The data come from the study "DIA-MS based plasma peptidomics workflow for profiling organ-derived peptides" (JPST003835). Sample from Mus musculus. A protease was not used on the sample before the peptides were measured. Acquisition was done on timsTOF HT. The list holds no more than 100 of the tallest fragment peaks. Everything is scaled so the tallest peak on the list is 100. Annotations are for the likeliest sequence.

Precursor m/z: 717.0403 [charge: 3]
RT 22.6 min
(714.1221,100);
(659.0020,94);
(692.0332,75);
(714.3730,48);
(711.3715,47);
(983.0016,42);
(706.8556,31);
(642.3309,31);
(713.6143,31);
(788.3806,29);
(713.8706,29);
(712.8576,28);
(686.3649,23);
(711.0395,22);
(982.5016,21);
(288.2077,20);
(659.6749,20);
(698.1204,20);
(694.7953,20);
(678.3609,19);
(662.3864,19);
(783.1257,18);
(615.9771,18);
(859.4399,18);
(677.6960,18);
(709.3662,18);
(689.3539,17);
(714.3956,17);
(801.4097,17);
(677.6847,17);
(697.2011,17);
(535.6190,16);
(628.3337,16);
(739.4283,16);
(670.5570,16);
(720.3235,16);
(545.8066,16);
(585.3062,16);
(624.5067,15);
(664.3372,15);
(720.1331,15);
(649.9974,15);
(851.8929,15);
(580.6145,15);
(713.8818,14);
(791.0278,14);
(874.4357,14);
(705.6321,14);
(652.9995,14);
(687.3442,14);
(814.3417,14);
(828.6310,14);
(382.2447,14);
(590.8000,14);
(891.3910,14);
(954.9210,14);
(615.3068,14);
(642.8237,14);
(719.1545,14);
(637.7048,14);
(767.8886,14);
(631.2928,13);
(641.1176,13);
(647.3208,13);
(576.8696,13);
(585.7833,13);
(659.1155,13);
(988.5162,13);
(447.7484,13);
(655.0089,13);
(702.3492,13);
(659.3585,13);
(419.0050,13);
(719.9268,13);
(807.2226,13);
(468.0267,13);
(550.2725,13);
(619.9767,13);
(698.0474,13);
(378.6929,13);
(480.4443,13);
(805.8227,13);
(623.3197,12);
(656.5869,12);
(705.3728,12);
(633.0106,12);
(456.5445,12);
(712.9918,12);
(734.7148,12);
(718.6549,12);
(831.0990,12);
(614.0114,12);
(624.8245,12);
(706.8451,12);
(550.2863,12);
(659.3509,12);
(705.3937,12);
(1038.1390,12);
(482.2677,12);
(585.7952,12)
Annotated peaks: 982.5016 = y18^2, 378.6929 = b7^2, 550.2725 = b10^2, 585.7833 = b11^2, 642.3309 = b12^2, 706.8451 = b13^2, 788.3806 = b14^2, 711.0395 = p-18^3, 711.3715 = p-17^3, 983.0016 = y18^2+i
Peptide call: GKQGTFHSQQALEYGTKLVG
ID confidence: 0.90
Modified residues: none; Molecular formula: C95H149N27O30; Precursor error: +1.3 ppm; Backbone bonds with an ion: 7 of 19; Protein: Succinate--CoA ligase [ADP/GDP-forming] subunit alpha, mitochondrial (Suclg1, Q9WUM5); Protein positions: 65-84; Taxon: Mus musculus; Order not fixed by the main ion series: G1-K2, Q3-H7, S8-Q10, G15-G20